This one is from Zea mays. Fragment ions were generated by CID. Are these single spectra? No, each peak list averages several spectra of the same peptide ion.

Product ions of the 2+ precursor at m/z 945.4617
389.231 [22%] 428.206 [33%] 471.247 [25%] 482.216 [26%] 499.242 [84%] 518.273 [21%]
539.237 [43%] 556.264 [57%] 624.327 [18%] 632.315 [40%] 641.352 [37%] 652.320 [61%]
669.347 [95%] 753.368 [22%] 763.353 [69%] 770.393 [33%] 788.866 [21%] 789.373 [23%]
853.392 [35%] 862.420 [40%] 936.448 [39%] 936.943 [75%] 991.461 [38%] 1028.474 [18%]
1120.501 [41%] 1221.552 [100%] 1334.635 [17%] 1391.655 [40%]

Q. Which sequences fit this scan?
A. ALENAGITEEVMNELEK
Estimated confidence: 99%

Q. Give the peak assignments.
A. y3 = 389.231, b4 = 428.206, a5 = 471.247, b5-NH3 = 482.216, b5 = 499.242, y4 = 518.273, b6-NH3 = 539.237, b6 = 556.264, y5 = 632.315, a7 = 641.352, b7-NH3 = 652.320, b7 = 669.347, b8-NH3 = 753.368, y6 = 763.353, b8 = 770.393, y14²⁺ = 788.866, y14²⁺ 13C = 789.373, y15²⁺ = 853.392, y7 = 862.420, precursor-H2O²⁺ = 936.448, precursor-NH3²⁺ = 936.943, y8 = 991.461, b10 = 1028.474, y9 = 1120.501, y10 = 1221.552, y11 = 1334.635, y12 = 1391.655